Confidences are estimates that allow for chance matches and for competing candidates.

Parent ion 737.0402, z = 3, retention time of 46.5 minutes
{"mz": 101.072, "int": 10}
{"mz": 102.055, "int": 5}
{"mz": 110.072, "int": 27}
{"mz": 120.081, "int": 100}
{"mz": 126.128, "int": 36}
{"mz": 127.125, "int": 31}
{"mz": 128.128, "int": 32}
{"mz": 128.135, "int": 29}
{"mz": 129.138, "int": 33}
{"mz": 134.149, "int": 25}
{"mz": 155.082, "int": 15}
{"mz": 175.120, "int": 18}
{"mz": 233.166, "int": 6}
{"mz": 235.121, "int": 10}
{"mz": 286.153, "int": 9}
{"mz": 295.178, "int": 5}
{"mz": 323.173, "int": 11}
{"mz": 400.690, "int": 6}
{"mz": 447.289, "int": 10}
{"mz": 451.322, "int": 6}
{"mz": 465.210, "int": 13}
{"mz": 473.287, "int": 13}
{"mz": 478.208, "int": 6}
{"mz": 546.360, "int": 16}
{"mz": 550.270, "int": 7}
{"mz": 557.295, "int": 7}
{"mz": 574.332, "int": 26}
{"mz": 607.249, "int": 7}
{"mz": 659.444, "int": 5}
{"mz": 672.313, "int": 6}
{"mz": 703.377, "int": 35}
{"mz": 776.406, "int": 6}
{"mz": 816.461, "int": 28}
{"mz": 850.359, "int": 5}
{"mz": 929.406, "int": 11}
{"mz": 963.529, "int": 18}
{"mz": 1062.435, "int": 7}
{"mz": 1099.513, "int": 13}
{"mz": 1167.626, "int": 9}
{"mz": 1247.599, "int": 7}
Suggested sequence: PGPAPHDQELGFFLETGLQR
Posterior probability: 0.99
Mods: none | Elemental formula: C100H149N27O30 | Theoretical neutral mass: 2208.0964 Da | Error: +1.1 ppm | Protein's organism: Mus musculus
Identified fragments: 120.08 F immonium | 703.38 y6 | 816.46 y7 | 110.07 H immonium | 574.33 y5 | 963.53 y8 | 175.12 y1 | 155.08 b2 | 465.21 b9²⁺ | 473.29 y4 | 1099.51 b11 | 323.17 b4 | 235.12 int(PH) | 101.07 Q immonium | 286.15 y2-NH3 | 1167.63 y10 | 550.27 b11²⁺ | 607.25 int(PHDQE) | 672.31 b7 | 478.21 int(PHDQ) | 400.69 b8²⁺ | 295.18 a4 | 102.06 E immonium

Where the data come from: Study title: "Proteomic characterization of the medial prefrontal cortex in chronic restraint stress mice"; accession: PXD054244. The sample derives from Mus musculus. Chronic restraint stress was used to model depression in mice, and proteins of the medial prefrontal cortex were compared between stressed and control mice by TMT-labelled quantitative proteomics. Differential proteins were analysed for functional enrichment, pointing to synaptic function, autophagy and Wnt2b/beta-catenin signalling. The enzyme used for digestion was trypsin. Source instrument: Orbitrap Fusion Lumos.